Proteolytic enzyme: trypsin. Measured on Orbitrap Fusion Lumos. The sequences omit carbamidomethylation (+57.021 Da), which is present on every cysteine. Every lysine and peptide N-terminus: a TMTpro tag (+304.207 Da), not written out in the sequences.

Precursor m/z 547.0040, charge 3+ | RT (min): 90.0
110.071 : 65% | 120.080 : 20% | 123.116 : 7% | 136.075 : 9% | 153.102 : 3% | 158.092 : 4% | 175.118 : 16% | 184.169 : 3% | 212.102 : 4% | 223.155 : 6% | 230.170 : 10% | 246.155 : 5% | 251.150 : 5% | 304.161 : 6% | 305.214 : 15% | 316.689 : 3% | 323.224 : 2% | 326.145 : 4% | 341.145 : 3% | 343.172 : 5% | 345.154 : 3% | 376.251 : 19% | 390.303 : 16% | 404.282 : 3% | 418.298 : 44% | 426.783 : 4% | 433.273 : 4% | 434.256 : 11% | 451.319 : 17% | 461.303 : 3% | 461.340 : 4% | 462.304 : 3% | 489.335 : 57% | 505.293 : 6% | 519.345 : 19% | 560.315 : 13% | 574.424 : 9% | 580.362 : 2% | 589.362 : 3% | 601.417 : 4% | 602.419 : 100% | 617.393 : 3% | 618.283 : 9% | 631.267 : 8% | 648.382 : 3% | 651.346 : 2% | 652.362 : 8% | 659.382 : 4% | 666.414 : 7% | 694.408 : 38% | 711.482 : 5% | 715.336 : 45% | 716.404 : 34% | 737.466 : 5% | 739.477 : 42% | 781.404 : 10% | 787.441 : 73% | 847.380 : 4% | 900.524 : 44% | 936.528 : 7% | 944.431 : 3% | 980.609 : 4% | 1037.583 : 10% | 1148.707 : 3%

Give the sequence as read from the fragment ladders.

At charge 3+, a precursor m/z of 547.0040 gives a neutral mass of 1637.990 Da.

y ladder (C-terminus first), start = water + proton (19.018):
y1 175.118: +156.100 = R
y ion 560.315: +385.197 = residues not identified by this step
y ion 659.382: +99.067 = V
y ion 716.404: +57.022 = G
y ion 787.441: +71.037 = A
y ion 900.524: +113.083 = L/I
y ion 1037.583: +137.059 = H
From the end of the y ladder to the whole peptide (MH+): 601.41 = residues not identified by this step

The b ions, taken from the N-terminus, build up from a proton (1.007):
b1 376.251: +375.244 = A with the terminal +304.21
b2 489.335: +113.084 = L/I
b3 602.419: +113.084 = L/I
b4 739.477: +137.058 = H

These steps get as far as ALLHLAGV[385.197]R, leaving the gaps open. Any L could be I.

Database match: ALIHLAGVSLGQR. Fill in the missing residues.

385.197: SLGQ, 385.196 by calculation
Total: 1637.990 Da calculated, 1637.990 Da from the precursor.

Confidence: 99%
Marked peaks:
y1	175.118
y5	560.315
y6	659.382
y7	716.404
y8	787.441
y9	900.524
y10	1037.583
b1	376.251
b2	489.335
b3	602.419
b4	739.477
b5(2+)	426.783
b6(2+)	462.304
y1-NH3	158.092
y3-NH3	343.172
b9-H2O	1148.707
a2	461.340
a3	574.424
a4	711.482
internal IH-CO	223.155
internal IH	251.150
imm H	110.071
tag ion	305.214